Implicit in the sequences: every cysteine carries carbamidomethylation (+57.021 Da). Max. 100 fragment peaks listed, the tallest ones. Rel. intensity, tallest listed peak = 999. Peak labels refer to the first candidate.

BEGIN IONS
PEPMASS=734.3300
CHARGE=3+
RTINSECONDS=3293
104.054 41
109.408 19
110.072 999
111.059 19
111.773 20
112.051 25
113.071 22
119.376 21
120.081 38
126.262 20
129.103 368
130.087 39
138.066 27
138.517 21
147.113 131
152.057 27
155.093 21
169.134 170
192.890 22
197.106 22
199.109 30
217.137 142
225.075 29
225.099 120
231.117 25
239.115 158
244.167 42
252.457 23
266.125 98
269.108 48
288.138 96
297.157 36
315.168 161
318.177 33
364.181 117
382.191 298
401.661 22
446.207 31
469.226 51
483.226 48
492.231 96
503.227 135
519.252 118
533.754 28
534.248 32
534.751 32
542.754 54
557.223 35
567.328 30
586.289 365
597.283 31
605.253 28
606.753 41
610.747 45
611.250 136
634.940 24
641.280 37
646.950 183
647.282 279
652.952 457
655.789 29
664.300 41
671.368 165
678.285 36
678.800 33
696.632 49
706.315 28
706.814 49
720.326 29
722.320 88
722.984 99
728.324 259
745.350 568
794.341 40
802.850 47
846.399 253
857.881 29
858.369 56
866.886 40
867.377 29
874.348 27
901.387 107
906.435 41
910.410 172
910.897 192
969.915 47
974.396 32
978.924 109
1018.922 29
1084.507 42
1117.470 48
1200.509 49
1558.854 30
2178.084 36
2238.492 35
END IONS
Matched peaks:
147.11  y1 +K
318.18  y3 +GN
519.25  y5 +SN
745.35  y7 +PE
846.40  y8 +T
492.23  y9(2+) +H
1084.51  y10 +T
542.75  y10(2+)
802.85  y15(2+)
866.89  y16(2+) +Q
910.41  y17(2+) +S
978.92  y18(2+) +H
652.95  y18(3+)
696.63  y19(3+) +M
382.19  b3 +LMH
469.23  b4 +S
597.28  b5 +Q
1117.47  b10
678.29  b12(2+) +TH
129.10  y1-H2O
130.09  y1-NH3
483.23  y9-H2O(2+)
533.75  y10-H2O(2+)
534.25  y10-NH3(2+)
722.32  y13-NH3(2+)
794.34  y15-NH3(2+)
857.88  y16-H2O(2+)
858.37  y16-NH3(2+)
901.39  y17-H2O(2+)
969.92  y18-H2O(2+)
364.18  b3-H2O
1200.51  b11-H2O
1018.92  b19-H2O(2+)
217.14  a2
728.32  p-H2O(3+)
197.11  int. HS-CO
199.11  int. TP
225.10  int. HS
239.12  int. TH
269.11  int. MH
104.05  imm M
110.07  imm H
120.08  imm F
534.75  y10-NH3(2+) 13C
Sequence: LMHSQGSFNDTHTPESNGNK
Posterior probability: 99%
Formula: C90H137N29O34S | Calculated mass: 2199.9603 Da | Precursor mass error: +3.6 ppm | Intensity explained: 63% | Cleavages seen: 12 of 19 | Taxon: Homo sapiens | Order not shown by the fragments: G6-D10, P14-E15, S16-N17, G18-N19

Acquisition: The sample originates from Homo sapiens. Recorded for this sample: material: cells; extract: HLA class I bound peptides (immunoprecipitation); fraction: SCX fraction 3. Ions fragmented via HCD.